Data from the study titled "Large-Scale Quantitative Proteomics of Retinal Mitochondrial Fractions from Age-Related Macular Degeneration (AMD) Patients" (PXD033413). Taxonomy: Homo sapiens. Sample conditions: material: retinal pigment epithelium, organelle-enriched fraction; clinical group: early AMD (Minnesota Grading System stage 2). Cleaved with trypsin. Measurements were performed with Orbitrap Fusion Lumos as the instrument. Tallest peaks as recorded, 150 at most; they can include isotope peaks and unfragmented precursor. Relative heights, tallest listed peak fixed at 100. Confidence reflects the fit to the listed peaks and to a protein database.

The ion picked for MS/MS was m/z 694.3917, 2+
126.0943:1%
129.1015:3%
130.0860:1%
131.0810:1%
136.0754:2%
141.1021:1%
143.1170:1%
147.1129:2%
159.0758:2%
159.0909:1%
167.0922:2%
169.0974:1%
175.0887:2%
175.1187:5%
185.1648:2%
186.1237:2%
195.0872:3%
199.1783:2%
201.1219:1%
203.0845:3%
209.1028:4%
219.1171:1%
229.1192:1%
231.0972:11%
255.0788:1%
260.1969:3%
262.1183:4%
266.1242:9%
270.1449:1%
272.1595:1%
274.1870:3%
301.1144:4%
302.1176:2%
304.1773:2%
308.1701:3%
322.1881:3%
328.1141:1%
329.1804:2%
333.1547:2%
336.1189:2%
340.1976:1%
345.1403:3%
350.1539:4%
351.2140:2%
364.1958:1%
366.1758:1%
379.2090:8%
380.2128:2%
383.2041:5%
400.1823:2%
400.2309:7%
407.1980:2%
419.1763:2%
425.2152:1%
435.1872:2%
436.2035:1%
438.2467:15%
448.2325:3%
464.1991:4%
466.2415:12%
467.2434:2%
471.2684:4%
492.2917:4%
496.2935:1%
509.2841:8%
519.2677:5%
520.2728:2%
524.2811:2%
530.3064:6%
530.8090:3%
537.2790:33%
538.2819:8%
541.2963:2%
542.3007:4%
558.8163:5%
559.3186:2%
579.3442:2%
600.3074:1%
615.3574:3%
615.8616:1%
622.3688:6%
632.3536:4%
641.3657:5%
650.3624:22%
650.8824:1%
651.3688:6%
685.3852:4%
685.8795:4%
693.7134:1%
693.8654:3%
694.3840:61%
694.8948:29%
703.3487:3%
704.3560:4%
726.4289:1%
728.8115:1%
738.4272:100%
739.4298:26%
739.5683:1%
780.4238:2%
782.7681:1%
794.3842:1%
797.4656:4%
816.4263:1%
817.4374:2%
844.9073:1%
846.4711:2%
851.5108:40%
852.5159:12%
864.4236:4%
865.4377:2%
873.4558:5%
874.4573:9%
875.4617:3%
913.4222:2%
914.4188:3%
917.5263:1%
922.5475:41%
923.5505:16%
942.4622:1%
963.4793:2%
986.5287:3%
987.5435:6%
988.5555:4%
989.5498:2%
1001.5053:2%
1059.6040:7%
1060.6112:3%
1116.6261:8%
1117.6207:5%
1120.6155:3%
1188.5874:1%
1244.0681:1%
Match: SALGHALPVAAPGAR
Confidence: 0.99
Chemical formula: C61H102N20O17
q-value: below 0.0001
Source protein: Retbindin (RTBDN, Q9BSG5)
Position in protein: 165-179
Protein's organism: Homo sapiens
Precursor neutral mass: 1386.769 Da
Annotation:
a2	131.0810
internal AP-CO	141.1021
b2	159.0758
internal GH-CO	167.0922
internal AP	169.0974
y1	175.1187
internal GH	195.0872
internal HA	209.1028
internal GHA	266.1242
b3	272.1595
internal LGH	308.1701
internal HAL	322.1881
b4	329.1804
internal ALGH	379.2090
internal ALGH iso1	380.2128
y4-NH3	383.2041
y4	400.2309
a5	438.2467
b5-H2O	448.2325
b5	466.2415
b5 iso1	467.2434
y5	471.2684
a6	509.2841
b6-H2O	519.2677
b6-H2O iso1	520.2728
y11++	530.3064
y11++ iso1	530.8090
b6	537.2790
b6 iso1	538.2819
y6	542.3007
y12++	558.8163
y12++ iso1	559.3186
y13++	615.3574
y13++ iso1	615.8616
a7	622.3688
b7-H2O	632.3536
y7	641.3657
b7	650.3624
y14++	650.8824
b7 iso1	651.3688
prec-H2O++	685.3852
y8	738.4272
y8 iso1	739.4298
b9	846.4711
y9	851.5108
y9 iso1	852.5159
b10	917.5263
y10	922.5475
y10 iso1	923.5505
y11	1059.6040
y11 iso1	1060.6112
y12	1116.6261
y12 iso1	1117.6207